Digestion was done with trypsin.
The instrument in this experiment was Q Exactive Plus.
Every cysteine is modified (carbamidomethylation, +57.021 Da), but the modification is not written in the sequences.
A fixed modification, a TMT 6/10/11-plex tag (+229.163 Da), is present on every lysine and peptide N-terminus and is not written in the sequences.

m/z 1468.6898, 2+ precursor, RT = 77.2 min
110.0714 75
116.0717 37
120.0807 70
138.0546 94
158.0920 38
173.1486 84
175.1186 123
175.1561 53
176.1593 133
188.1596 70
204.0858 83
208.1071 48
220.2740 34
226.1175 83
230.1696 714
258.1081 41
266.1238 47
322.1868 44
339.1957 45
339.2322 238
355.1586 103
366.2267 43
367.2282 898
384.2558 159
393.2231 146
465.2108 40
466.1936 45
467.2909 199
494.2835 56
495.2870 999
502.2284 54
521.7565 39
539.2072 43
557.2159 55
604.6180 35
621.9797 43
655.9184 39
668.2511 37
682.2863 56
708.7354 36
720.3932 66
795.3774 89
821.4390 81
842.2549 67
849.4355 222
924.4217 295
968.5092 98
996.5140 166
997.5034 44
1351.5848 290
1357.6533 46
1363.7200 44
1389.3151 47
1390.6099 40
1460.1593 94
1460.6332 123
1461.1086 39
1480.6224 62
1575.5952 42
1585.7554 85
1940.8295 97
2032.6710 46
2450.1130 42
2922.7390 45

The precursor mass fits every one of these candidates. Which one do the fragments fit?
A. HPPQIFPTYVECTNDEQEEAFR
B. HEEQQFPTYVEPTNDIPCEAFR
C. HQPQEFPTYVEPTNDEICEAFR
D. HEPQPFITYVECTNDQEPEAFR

Candidate C, HQPQEFPTYVEPTNDEICEAFR. Match counts for b and y ions: 4 for A, 5 for B, 15 for C and 4 for D.

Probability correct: 99%
Peak identities: 175.1186 is y1 +R, 322.1868 is y2 +F, 393.2231 is y3 +A, 682.2863 is y5 +CE, 795.3774 is y6 +I, 924.4217 is y7 +E, 1351.5848 is y11, 1480.6224 is y12 +E, 1940.8295 is y16, 367.2282 is b1 +H, 495.2870 is b2 +Q, 720.3932 is b4 +PQ, 849.4355 is b5 +E, 996.5140 is b6 +F, 1357.6533 is b9 +PTY, 1585.7554 is b11 +VE, 158.0920 is y1-NH3, 339.2322 is a1, 467.2909 is a2, 821.4390 is a5, 968.5092 is a6, 1460.1593 is parent-NH3²⁺, 226.1175 is int(QP), 258.1081 is int(QE), 355.1586 is int(PQE), 502.2284 is int(PQEF), 557.2159 is int(PTNDE), 110.0714 is imm H, 120.0807 is imm F, 230.1696 is tag ion